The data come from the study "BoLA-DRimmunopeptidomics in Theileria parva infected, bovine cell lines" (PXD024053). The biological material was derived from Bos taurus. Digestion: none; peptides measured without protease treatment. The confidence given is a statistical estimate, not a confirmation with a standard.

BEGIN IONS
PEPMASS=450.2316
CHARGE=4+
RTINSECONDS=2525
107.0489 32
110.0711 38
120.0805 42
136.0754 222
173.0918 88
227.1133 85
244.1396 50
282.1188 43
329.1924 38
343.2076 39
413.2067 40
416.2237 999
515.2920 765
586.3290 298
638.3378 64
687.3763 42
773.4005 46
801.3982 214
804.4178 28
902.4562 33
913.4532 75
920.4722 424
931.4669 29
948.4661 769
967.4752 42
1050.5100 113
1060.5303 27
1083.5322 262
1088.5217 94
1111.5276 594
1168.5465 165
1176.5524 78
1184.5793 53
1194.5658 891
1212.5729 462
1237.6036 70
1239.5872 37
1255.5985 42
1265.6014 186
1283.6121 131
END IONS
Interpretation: GSHSLRYFYTAVSRPG
Certainty: almost certain, 99%
Could also be: none
Chemical formula: C81H120N24O23
Calculated mass: 1796.8958 Da
Mass error: +0.8 ppm
Matched intensity: 87%
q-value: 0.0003
Measured neutral mass: 1796.897 Da
Residues the ladder does not order: G1-H3, S4-R6, P15-G16
Fragment assignments: 173.0918 y2+ | 329.1924 y3+ | 416.2237 y4+ | 515.2920 y5+ | 586.3290 y6+ | 687.3763 y7+ | 282.1188 b3+ | 638.3378 b6+ | 801.3982 b7+ | 948.4661 b8+ | 1111.5276 b9+ | 1212.5729 b10+ | 1283.6121 b11+ | 1194.5658 b10-H2O+ | 1265.6014 b11-H2O+ | 773.4005 a7+ | 920.4722 a8+ | 1083.5322 a9+ | 1184.5793 a10+ | 244.1396 int SR | 343.2076 int VSR | 110.0711 imm H | 120.0805 imm F | 136.0754 imm Y